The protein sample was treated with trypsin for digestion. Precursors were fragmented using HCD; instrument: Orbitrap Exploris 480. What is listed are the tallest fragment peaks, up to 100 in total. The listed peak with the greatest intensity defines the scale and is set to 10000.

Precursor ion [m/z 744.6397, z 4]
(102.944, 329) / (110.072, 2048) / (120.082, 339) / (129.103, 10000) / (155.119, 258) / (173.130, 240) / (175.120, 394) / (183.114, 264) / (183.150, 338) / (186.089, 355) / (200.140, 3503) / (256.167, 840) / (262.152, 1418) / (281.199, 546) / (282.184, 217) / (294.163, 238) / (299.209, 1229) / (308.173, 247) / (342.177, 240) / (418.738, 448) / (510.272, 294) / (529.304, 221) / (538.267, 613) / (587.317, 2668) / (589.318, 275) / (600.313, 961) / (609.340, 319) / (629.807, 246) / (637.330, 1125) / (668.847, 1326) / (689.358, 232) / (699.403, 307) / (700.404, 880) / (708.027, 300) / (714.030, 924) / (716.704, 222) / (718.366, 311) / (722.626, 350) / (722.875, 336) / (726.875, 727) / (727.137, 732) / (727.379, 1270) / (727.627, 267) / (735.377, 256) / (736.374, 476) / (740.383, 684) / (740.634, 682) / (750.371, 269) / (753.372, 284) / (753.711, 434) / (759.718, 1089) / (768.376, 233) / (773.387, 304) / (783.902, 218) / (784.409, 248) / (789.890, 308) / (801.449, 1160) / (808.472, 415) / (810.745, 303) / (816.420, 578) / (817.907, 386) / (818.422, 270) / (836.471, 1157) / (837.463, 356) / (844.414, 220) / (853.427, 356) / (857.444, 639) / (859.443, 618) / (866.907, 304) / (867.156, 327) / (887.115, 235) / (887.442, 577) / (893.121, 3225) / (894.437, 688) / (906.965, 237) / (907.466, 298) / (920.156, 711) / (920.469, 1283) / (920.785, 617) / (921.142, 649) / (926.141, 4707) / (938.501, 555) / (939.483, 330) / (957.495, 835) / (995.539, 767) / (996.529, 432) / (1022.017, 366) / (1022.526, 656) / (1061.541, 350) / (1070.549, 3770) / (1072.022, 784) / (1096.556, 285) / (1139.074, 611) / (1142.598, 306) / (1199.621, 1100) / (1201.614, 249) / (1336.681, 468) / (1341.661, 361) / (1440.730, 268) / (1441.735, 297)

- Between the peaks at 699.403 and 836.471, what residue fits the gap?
  The gap amounts to 137.068; the matching residue is histidine (H) at residue mass 137.059.

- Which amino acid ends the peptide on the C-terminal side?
  Arginine (R)

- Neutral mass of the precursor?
  Using (m/z − 1.00728) × 4, the mass is 2974.530 Da.

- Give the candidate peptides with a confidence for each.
  AKVTEGIHPETVFMVHGFGHTLPVESR
Probability correct: 99%

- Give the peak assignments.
  H immonium 110.072
F immonium 120.082
y1 175.120
b2-NH3 183.114
b2 200.140
y2 262.152
b3-H2O 281.199
b3-NH3 282.184
y5²⁺ 294.163
b3 299.209
internal GIH 308.173
b8²⁺ 418.738
b5 529.304
y5 587.317
y11²⁺ 600.313
y12²⁺ 668.847
b7 699.403
y6 700.404
y19³⁺ 714.030
precursor-NH3⁴⁺ 740.383
precursor-NH3⁴⁺ iso1 740.634
y20³⁺ 759.718
y14²⁺ 783.902
y14²⁺ iso1 784.409
y7 801.449
a8 808.472
y22³⁺ 816.420
b8 836.471
y15²⁺ 857.444
y23³⁺ 859.443
y24³⁺ 893.121
y16²⁺ 906.965
y16²⁺ iso1 907.466
y25³⁺ 926.141
y8 938.501
y17²⁺ 957.495
y9 995.539
y18²⁺ 1022.017
y18²⁺ iso1 1022.526
y19-H2O²⁺ 1061.541
y19²⁺ 1070.549
y20²⁺ 1139.074
y10 1142.598
y11 1199.621
y12 1336.681